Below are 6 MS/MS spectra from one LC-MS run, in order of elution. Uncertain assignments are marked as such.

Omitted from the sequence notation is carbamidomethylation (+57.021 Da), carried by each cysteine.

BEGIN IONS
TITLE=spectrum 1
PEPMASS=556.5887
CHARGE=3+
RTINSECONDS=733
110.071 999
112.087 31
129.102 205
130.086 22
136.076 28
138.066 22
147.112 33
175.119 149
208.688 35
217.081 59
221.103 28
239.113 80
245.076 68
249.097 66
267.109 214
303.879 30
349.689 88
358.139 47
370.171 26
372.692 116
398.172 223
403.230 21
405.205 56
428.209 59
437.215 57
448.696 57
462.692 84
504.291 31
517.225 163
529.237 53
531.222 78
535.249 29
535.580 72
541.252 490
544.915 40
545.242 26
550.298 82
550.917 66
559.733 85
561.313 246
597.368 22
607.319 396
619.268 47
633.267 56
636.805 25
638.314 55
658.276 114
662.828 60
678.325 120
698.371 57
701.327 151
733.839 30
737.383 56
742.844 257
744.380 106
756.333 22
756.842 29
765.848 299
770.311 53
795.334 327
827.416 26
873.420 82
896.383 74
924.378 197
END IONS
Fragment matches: 175.119 y1 +R; 403.230 y3 +IS[+27.9949]; 550.298 y4 +F; 607.319 y5 +G; 744.380 y6 +H; 372.692 y6++; 873.420 y7 +E; 437.215 y7++; 636.805 y10++ +RQD; 701.327 y11++ +E; 765.848 y12++ +E; 267.109 b2 +HE; 795.334 b6; 398.172 b6++; 924.378 b7 +E; 462.692 b7++; 531.222 b8++ +H; 559.733 b9++ +G; 633.267 b10++ +F; 428.209 y7-H2O++; 756.842 y12-H2O++; 249.097 b2-H2O; 239.113 a2; 896.383 a7; 550.917 precursor-NH3+++; 217.081 DE-CO internal; 245.076 DE internal; 529.237 ERQD internal; 110.071 immonium H; 112.087 immonium R-NH3
Putative peptide: HEERQDEHGFIS[+27.9949]R
P(correct): 90%
Chemical formula: C69H102N24O25
Precursor error: -0.3 ppm
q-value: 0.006
Order not fixed by the main ion series: R4-D6, I11-S12

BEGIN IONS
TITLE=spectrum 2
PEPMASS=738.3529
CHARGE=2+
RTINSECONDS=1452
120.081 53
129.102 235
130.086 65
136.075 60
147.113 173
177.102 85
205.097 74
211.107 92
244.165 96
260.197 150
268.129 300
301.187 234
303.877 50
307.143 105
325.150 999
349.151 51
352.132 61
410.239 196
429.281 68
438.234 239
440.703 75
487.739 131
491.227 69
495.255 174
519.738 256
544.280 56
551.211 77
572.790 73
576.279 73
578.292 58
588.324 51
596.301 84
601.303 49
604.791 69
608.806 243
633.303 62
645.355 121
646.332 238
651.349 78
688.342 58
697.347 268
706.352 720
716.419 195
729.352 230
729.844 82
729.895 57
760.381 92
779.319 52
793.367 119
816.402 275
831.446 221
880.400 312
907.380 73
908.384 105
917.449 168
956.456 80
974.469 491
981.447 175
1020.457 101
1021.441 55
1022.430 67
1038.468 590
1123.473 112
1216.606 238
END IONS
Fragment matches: 147.113 y1 +K; 244.165 y2 +P; 301.187 y3 +G; 429.281 y4 +K; 646.332 y6 +GC; 793.367 y7 +M[+15.9949]; 880.400 y8 +S; 440.703 y8++; 981.447 y9 +T; 491.227 y9++; 1038.468 y10 +G; 519.738 y10++; 576.279 y11++ +L; 604.791 y12++ +G; 633.303 y13++ +G; 211.107 b2 +LN[-17.0265]; 268.129 b3 +G; 325.150 b4 +G; 438.234 b5 +L; 495.255 b6 +G; 596.301 b7 +T; 129.102 y1-H2O; 130.086 y1-NH3; 816.402 y8-CH4SO; 917.449 y9-CH4SO; 974.469 y10-CH4SO; 1020.457 y10-H2O; 1021.441 y10-NH3; 487.739 y10-CH4SO++; 544.280 y11-CH4SO++; 572.790 y12-CH4SO++; 601.303 y13-CH4SO++; 307.143 b4-H2O; 578.292 b7-H2O; 410.239 a5; 706.352 precursor-CH4SO++; 729.352 precursor-H2O++; 729.844 precursor-NH3++
Putative peptide: LN[-17.0265]GGLGTSM[+15.9949]GCKGPK
P(correct): 75%
Lower-ranked matches: none of these (prob. 25%)

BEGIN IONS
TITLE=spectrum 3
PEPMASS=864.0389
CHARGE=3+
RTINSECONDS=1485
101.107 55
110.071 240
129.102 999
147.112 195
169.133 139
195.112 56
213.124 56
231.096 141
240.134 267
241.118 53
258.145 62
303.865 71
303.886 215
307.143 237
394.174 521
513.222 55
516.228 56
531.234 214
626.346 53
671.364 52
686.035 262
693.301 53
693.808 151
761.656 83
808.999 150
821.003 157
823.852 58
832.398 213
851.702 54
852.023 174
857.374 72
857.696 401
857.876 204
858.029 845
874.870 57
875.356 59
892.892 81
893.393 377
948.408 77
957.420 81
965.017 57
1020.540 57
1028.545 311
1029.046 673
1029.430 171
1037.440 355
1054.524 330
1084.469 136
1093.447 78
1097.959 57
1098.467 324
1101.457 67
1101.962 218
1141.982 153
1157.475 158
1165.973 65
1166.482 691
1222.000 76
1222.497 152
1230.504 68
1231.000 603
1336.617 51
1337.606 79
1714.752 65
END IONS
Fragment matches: 147.112 y1 +K; 307.143 y2 +C; 394.174 y3 +S; 531.234 y4 +H; 1098.467 y8; 693.301 y10++ +MR; 857.374 y14++; 892.892 y15++ +A; 1101.457 y18++ +ECQ; 1165.973 y19++ +E; 1230.504 y20++ +E; 258.145 b2 +KE; 516.228 b4 +EE; 875.356 b7 +CQA; 1029.430 b17++; 1097.959 b18++ +H; 129.102 y1-H2O; 513.222 y4-H2O; 948.408 y16-NH3++; 1157.475 y19-NH3++; 1222.000 y20-NH3++; 240.134 b2-H2O; 241.118 b2-NH3; 101.107 a1; 857.696 precursor-NH3+++; 110.071 immonium H; 693.808 y10++ isotope; 857.876 y14++ isotope; 858.029 precursor-NH3+++ isotope; 893.393 y15++ isotope; 1101.962 y18++ isotope; 1166.482 y19++ isotope; 1222.497 y20-NH3++ isotope; 1231.000 y20++ isotope
Putative peptide: KEEECQAGAAEMREQFYHSCK via the M+2 peak
P(correct): 98%
Chemical formula: C106H162N32O38S3
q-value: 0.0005
Order not fixed by the main ion series: C5-Q6, G8-E11, M12-R13, E14-Y17

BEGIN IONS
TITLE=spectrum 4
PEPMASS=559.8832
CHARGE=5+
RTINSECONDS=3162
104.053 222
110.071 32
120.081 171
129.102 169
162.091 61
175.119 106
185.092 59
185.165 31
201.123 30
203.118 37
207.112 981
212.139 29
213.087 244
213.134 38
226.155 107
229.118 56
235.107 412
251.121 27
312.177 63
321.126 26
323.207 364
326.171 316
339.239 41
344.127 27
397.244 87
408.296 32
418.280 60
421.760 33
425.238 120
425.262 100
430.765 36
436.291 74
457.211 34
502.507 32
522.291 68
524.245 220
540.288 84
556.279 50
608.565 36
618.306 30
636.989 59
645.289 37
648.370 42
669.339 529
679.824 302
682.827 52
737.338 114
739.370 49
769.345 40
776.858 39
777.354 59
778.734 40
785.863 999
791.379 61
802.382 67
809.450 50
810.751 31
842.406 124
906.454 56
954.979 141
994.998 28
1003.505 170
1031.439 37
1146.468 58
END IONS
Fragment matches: 175.119 y1 +R; 312.177 y2 +H; 425.262 y3 +I; 213.134 y3++; 540.288 y4 +D; 802.382 y6 +FD; 679.824 y11++; 737.338 y12++ +D; 785.863 y13++ +P; 524.245 y13+++; 842.406 y14++ +I; 906.454 y15++ +K; 954.979 y16++ +P; 636.989 y16+++; 1003.505 y17++ +P; 669.339 y17+++; 810.751 y21+++; 235.107 b2 +SF; 776.858 y13-H2O++; 777.354 y13-NH3++; 994.998 y17-NH3++; 739.370 b14-NH3++; 207.112 a2; 556.279 precursor-H2O^5; 185.092 PN[+0.9840]-CO internal; 201.123 N[+0.9840]L-CO internal; 213.087 PN[+0.9840] internal; 226.155 PK internal; 229.118 N[+0.9840]L internal; 323.207 PPK internal; 326.171 PN[+0.9840]L internal; 339.239 PKI internal; 344.127 MPN[+0.9840] internal; 425.238 PN[+0.9840]LV internal; 436.291 PPKI internal; 457.211 MPN[+0.9840]L internal; 522.291 PN[+0.9840]LVP internal; 648.370 PPKIPD internal; 104.053 immonium M; 110.071 immonium H; 120.081 immonium F
Putative peptide: SFMPN[+0.9840]LVPPKIPDGERVDFDDIHR
P(correct): 80%
Lower-ranked matches: SFMPNLVPPKIPDGERVDFDDIHR via the M+1 peak (prob. 15%)

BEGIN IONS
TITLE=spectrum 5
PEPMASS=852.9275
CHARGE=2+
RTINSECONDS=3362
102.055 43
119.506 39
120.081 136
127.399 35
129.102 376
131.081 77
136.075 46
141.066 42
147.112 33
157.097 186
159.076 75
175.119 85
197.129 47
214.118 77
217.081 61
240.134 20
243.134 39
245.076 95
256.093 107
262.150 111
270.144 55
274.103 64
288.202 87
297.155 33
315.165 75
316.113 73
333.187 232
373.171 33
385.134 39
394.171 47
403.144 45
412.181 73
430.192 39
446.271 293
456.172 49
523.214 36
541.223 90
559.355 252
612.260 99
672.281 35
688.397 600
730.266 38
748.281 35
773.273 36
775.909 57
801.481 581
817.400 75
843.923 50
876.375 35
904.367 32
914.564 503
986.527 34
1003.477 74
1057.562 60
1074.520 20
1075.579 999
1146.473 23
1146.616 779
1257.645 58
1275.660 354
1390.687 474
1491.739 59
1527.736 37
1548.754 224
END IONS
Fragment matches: no assignments
Putative peptide: none found

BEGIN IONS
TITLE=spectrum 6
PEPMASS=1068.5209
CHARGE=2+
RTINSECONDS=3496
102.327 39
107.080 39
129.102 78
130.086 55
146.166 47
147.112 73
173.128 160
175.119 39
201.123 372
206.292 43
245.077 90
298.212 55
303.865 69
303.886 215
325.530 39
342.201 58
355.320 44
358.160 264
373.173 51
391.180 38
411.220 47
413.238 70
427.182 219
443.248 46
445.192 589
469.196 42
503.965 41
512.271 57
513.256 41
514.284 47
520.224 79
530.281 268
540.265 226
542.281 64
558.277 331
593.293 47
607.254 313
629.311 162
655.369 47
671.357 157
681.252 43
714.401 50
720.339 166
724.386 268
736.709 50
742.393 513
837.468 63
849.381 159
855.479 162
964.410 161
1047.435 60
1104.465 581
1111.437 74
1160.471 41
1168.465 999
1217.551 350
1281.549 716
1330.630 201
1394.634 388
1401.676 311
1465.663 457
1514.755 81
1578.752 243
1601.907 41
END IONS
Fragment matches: 147.112 y1 +K; 391.180 y3 +ED; 520.224 y4 +E; 607.254 y5 +S; 720.339 y6 +L; 849.381 y7 +E; 964.410 y8 +D; 1111.437 y9 +M[+15.9949]; 1168.465 y10 +G; 1281.549 y11 +L; 1394.634 y12 +I; 1465.663 y13 +A; 1578.752 y14 +I; 201.123 b2 +SL; 445.192 b4 +Q[+0.9840]D; 558.277 b5 +I; 671.357 b6 +I; 742.393 b7 +A; 855.479 b8 +I; 129.102 y1-H2O; 130.086 y1-NH3; 373.173 y3-H2O; 1104.465 y10-CH4SO; 1217.551 y11-CH4SO; 1330.630 y12-CH4SO; 1401.676 y13-CH4SO; 1514.755 y14-CH4SO; 427.182 b4-H2O; 540.265 b5-H2O; 724.386 b7-H2O; 837.468 b8-H2O; 173.128 a2; 530.281 a5; 714.401 a7; 245.077 Q[+0.9840]D internal; 298.212 IIA internal; 342.201 DII internal; 358.160 LQ[+0.9840]D internal; 413.238 DIIA internal
Putative peptide: SLQ[+0.9840]DIIAILGM[+15.9949]DELSEEDK
P(correct): 98%
Chemical formula: C90H150N20O37S
Precursor error: +3.8 ppm
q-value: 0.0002
Order not fixed by the main ion series: S1-L2, Q3-D4, E17-D18

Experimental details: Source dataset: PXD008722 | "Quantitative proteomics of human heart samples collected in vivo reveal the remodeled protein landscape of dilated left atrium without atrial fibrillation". The sample was sourced from Homo sapiens. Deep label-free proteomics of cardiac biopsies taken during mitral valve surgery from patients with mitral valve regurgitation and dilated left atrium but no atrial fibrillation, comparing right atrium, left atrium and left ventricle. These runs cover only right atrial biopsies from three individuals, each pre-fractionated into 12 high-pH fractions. The sample: material: right atrium biopsy; clinical group: mitral valve regurgitation; fraction: 9. The proteins had been digested by trypsin. MS2 spectra: HCD, acquired on Q Exactive.